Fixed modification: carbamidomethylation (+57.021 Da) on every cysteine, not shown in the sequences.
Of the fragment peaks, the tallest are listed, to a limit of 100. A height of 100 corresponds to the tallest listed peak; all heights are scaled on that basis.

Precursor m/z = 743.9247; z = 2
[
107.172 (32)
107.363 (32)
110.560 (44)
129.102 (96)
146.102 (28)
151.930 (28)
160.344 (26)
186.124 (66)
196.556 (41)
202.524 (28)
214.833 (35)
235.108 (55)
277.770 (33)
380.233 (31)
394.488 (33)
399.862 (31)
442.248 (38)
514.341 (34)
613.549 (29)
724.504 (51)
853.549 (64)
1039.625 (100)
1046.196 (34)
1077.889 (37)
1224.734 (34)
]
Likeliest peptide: DFGKWELILLPR [90%]
Modified residues: none | Precursor error: +0.3 ppm | Intensity explained: 29% | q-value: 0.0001 | From protein: 1,4-alpha-glucan branching enzyme (GBE1, A0A671V463) | Taxon: Sparus aurata
Marked peaks:
| m/z | ion |
|---|---|
| 724.504 | y6 |
| 853.549 | y7 +E |
| 1039.625 | y8 +W |
| 1224.734 | y10 +GK |
| 235.108 | a2 |

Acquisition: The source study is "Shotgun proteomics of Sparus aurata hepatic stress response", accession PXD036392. The sample is from Sparus aurata. The protease here was trypsin. Which instrument? Q Exactive.